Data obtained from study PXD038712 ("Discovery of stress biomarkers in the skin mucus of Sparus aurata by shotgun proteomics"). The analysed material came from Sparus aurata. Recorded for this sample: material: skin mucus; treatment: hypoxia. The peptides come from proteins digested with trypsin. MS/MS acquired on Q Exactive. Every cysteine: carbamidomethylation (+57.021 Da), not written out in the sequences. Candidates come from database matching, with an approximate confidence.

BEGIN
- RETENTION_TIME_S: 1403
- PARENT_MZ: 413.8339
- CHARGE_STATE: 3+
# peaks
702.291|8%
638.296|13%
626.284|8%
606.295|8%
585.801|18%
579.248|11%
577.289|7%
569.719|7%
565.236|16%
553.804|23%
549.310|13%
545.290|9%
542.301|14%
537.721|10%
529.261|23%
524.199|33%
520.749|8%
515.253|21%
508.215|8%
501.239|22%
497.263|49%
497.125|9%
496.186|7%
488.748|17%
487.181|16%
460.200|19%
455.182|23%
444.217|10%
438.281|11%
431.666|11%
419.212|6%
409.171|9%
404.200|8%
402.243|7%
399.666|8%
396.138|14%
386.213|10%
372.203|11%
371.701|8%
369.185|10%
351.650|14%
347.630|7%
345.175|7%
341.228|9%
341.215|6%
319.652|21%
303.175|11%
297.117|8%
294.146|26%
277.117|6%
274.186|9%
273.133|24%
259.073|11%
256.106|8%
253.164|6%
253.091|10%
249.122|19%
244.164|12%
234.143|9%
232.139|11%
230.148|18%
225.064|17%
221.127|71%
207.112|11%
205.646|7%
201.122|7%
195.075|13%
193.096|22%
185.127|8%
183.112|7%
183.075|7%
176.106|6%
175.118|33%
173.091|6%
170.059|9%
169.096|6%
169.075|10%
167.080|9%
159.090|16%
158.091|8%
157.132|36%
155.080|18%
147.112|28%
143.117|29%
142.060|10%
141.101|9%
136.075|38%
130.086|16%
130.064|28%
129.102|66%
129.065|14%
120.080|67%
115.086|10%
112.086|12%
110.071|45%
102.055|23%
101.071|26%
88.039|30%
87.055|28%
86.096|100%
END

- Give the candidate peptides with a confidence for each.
  TFECHGM[Oxidation]EGR
P(correct): 0.99

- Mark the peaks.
  102.055: immonium E, 110.071: immonium H, 112.086: immonium R-NH3, 120.080: immonium F, 158.091: y1-NH3, 175.118: y1, 221.127: a2, 232.139: y2, 249.122: b2, 319.652: y6-CH4SO++, 351.650: y6++, 399.666: y7-CH4SO++, 431.666: y7++, 444.217: y4-CH4SO, 487.181: y8-H2O++, 496.186: y8++, 501.239: y5-CH4SO, 508.215: y4, 537.721: y9-CH4SO++, 565.236: y5, 569.719: y9++, 638.296: y6-CH4SO, 702.291: y6